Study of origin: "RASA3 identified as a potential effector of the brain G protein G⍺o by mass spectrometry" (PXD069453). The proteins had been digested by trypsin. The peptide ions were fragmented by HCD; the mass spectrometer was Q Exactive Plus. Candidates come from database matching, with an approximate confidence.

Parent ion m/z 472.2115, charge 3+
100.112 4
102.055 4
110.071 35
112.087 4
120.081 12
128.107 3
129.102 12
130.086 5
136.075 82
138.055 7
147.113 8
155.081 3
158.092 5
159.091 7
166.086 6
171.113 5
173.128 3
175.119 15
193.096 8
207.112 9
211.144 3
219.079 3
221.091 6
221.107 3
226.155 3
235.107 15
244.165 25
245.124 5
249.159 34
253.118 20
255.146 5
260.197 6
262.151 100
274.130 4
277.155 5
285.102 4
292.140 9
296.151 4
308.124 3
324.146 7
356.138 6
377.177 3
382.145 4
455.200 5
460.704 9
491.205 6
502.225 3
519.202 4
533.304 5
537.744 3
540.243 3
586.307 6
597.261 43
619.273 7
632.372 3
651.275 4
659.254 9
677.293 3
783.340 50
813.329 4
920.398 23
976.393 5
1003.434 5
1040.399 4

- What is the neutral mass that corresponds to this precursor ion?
  The m/z less the proton mass (1.00728), all multiplied by 3, is 1413.613 Da.

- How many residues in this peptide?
  Peptide length = 11 residues.

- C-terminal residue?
  R, that is, arginine.

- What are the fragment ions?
  175.119 y1 +R | 262.151 y2 +S | 377.177 y3 +D | 540.243 y4 +Y | 597.261 y5 +G | 783.340 y6 +W | 920.398 y7 +H | 460.704 y7²⁺ | 651.275 y10²⁺ +YAM[Oxidation] | 277.155 b2 +IY | 158.092 y1-NH3 | 245.124 y2-NH3 | 1003.434 y8-CH4SO | 619.273 y10-CH4SO²⁺ | 249.159 a2 | 193.096 int. GY-CO | 207.112 int. YA-CO | 219.079 int. AM[Oxidation] | 221.091 int. GY | 235.107 int. YA | 285.102 int. M[Oxidation]H | 296.151 int. HW-CO | 324.146 int. HW | 356.138 int. AM[Oxidation]H | 382.145 int. YAM[Oxidation] | 519.202 int. YAM[Oxidation]H | 110.071 immonium H | 112.087 immonium R-NH3 | 136.075 immonium Y | 159.091 immonium W

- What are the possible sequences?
  IYAM[Oxidation]HWGYDSR, very high, 99%

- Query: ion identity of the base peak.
  The ion y2 gives the peak at m/z 262.151; it corresponds to the last 2 residues (SR), charge 1+.

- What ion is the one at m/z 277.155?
  Ion: b2. m/z: 277.155. Corresponds to the first 2 residues (IY), charge 1+.